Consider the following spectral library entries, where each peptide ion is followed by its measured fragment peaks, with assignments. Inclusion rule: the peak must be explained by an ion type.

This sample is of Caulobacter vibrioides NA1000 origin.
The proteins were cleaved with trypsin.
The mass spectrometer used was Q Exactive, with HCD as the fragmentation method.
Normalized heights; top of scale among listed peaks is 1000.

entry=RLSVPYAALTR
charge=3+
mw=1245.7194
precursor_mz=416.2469
{456.291, 1000} <b4>
{531.323, 549} <y5>
{460.286, 406} <y4>
{428.296, 299} <a4>
{716.401, 271} <b6>
{389.250, 218} <y3>
{694.386, 177} <y6>
{175.118, 153} <y1>
{276.166, 133} <y2>
{357.223, 123} <b3>
{233.127, 116} <int(PY-CO)>
{277.175, 104} <b5²⁺>
{688.412, 103} <a6>
{259.139, 87} <y2-NH3>
{136.075, 67} <imm. Y>
{115.087, 58} <int(AA-CO)>
{787.444, 51} <b7>
{261.122, 50} <int(PY)>
{396.224, 41} <y7²⁺>
{791.442, 40} <y7>
{759.447, 38} <a7>
{394.222, 34} <b7²⁺>
{158.092, 33} <y1-NH3>
{143.081, 32} <int(AA)>
$$$$
Confidence: 0.99

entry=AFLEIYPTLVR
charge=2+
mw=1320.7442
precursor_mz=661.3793
{748.433, 1000} <y6>
{219.112, 917} <b2>
{585.371, 831} <y5>
{120.081, 666} <imm. F>
{191.117, 635} <a2>
{861.521, 552} <y7>
{990.561, 443} <y8>
{332.195, 284} <b3>
{461.237, 265} <b4>
{175.118, 248} <y1>
{136.075, 209} <imm. Y>
{1103.637, 202} <y9>
{102.055, 150} <imm. E>
{356.216, 88} <int(LEI)>
{390.199, 61} <int(FLE)>
{568.347, 45} <y5-NH3>
{411.260, 43} <int(PTLV)>
$$$$
Confidence: 0.99

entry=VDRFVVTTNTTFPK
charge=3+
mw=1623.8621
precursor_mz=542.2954
{617.339, 1000} <b5>
{120.081, 911} <imm. F>
{244.165, 725} <y2>
{716.407, 577} <b6>
{129.102, 546} <y1-H2O>
{147.112, 406} <y1>
{707.370, 348} <y6>
{130.086, 315} <y1-NH3>
{808.416, 267} <y7>
{518.270, 250} <b4>
{589.344, 250} <a5>
{909.461, 245} <y8>
{593.329, 218} <y5>
{688.415, 168} <a6>
{391.234, 165} <y3>
{492.283, 163} <y4>
{201.122, 129} <int(VT)>
{185.091, 126} <int(TT-H2O)>
{203.102, 120} <int(TT)>
{216.097, 117} <int(TN)>
{817.450, 116} <b7>
{226.154, 116} <y2-H2O>
{690.348, 115} <y6-NH3>
{490.276, 106} <a4>
{371.203, 98} <b3>
{501.243, 95} <b4-NH3>
{309.172, 94} <b5²⁺>
{799.434, 94} <b7-H2O>
{187.107, 91} <a2>
{175.107, 86} <int(TT-CO)>
{173.128, 76} <int(VT-CO)>
$$$$
Confidence: 0.99